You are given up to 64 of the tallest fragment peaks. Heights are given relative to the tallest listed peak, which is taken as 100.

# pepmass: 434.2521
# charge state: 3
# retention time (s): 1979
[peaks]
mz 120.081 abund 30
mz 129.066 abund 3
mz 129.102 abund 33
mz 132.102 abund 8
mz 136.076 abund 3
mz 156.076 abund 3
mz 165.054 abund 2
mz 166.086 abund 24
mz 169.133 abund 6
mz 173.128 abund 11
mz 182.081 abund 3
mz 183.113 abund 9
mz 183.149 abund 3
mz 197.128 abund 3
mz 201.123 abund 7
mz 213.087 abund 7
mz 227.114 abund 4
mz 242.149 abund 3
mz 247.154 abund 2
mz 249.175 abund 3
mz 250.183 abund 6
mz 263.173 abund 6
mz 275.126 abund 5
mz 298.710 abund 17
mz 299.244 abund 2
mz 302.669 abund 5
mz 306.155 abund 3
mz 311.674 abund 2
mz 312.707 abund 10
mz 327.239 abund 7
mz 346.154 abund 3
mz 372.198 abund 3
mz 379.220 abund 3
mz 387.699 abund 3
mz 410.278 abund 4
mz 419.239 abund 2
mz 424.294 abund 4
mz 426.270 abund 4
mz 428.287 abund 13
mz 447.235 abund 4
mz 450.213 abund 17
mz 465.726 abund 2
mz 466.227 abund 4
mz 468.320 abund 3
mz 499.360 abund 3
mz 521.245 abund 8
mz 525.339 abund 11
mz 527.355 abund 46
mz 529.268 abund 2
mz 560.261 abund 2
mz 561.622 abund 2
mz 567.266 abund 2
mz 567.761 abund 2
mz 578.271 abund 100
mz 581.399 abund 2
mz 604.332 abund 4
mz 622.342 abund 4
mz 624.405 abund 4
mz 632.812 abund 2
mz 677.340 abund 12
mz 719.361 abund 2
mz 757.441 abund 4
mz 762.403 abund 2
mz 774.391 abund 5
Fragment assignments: [(450.213, "y4"), (521.245, "y5"), (578.271, "y6"), (677.340, "y7"), (774.391, "y8"), (387.699, "y8++"), (201.123, "b2"), (428.287, "b4"), (527.355, "b5"), (624.405, "b6"), (312.707, "b6++"), (426.270, "b9++"), (346.154, "y3-NH3"), (560.261, "y6-H2O"), (183.113, "b2-H2O"), (410.278, "b4-H2O"), (173.128, "a2"), (499.360, "a5"), (129.066, "int(GA)"), (169.133, "int(VP-CO)"), (197.128, "int(VP)"), (327.239, "int(KVV)"), (372.198, "int(GASR)"), (424.294, "int(KVVP)")]
Putative peptide: SIKVVPVGASRGM [99%]
Formula: C56H101N17O16S
Theoretical neutral mass: 1299.7333 Da
Precursor error: +0.9 ppm
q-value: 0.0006
Source protein: Suppressor of SWI4 1 homolog (PPAN, Q9NQ55)
Measured neutral mass: 1299.734 Da
Termini: one end was not made by the enzyme

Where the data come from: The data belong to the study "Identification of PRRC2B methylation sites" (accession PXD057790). The sample was obtained from Homo sapiens. The protease used was chymotrypsin. Acquisition: HCD on Q Exactive.